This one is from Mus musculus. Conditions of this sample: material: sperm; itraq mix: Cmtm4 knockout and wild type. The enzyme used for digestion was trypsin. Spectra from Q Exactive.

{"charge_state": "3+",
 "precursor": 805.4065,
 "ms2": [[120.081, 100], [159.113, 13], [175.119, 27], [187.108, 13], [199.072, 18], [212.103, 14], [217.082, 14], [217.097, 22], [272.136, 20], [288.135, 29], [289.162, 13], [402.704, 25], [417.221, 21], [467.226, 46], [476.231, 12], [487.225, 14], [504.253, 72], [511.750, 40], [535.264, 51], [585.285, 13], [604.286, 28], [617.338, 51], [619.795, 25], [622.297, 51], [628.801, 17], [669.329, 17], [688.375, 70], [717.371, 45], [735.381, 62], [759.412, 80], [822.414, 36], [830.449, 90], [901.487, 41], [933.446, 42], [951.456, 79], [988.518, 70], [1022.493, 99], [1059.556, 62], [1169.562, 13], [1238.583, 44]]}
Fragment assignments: imm F 120.081, SV-CO internal 159.113, y1 175.119, SV internal 187.108, ES-H2O internal 199.072, ES internal 217.082, y2-NH3 272.136, y2 289.162, y3 417.221, y4-NH3 487.225, y4 504.253, b3 535.264, b4-H2O 604.286, y5 617.338, b4 622.297, y6 688.375, b5-H2O 717.371, b5 735.381, y7 759.412, b6 822.414, y8 830.449, y9 901.487, b7-H2O 933.446, b7 951.456, y10 988.518, b8 1022.493, y11 1059.556, b9 1169.562, b10-H2O 1238.583
Sequence: [iTRAQ4plex]-NFESLSEAFSVASAAAALSQNR
Conf.: confident, 99%
Chemical formula: C101[13C]3H164N29[15N]O36; Calculated mass: 2413.1996 Da; Error: -0.8 ppm; Explained intensity: 84%; Cleavages seen: 18 of 21; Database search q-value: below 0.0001; Protein match: Dolichyl-diphosphooligosaccharide--protein glycosyltransferase subunit 2 (Rpn2, Q9DBG6); Taxon: Mus musculus; Order not shown by the fragments: N1-E3, S10-V11